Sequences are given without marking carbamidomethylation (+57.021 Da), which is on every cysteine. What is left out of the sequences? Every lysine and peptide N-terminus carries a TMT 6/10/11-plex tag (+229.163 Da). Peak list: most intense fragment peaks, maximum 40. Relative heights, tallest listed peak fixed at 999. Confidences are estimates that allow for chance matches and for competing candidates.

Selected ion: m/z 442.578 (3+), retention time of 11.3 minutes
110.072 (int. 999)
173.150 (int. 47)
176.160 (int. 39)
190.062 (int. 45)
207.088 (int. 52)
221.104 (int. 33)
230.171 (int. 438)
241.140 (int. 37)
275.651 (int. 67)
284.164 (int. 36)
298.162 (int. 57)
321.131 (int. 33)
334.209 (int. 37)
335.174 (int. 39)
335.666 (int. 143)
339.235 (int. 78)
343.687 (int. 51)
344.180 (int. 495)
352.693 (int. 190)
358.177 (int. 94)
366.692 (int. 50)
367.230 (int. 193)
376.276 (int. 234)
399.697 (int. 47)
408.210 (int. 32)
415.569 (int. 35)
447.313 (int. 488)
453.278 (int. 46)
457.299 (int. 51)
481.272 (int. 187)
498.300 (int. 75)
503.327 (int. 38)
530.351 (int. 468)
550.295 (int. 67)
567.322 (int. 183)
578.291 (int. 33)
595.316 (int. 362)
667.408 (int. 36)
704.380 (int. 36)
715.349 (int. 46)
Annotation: 376.276: y1 +K, 447.313: y2 +A, 367.230: b1 +H, 481.272: b2 +N, 241.140: b2 2+, 595.316: b3 +N, 298.162: b3 2+, 366.692: b4 2+ +H, 530.351: y3-CH4SO, 667.408: y4-CH4SO, 578.291: b3-NH3, 715.349: b4-NH3, 358.177: b4-NH3 2+, 339.235: a1, 453.278: a2, 567.322: a3, 110.072: Imm-H, 230.171: whole tag
Matches: {"HNNHM(ox)AK": "99%"}
Mods: oxidation on M5
Chemical formula: C50[13C]8H94N16[15N]2O15S
Calculated mass: 1324.7076 Da
Bond coverage: 6 of 6
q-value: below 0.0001
Measured neutral mass: 1324.712 Da
Order not shown by the fragments: none

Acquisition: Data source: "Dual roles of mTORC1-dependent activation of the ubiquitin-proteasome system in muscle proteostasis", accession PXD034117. Organism(s): Mus musculus. The sample: material: skeletal muscle. Enzyme used for proteolysis: trypsin. Source instrument: Q Exactive HF.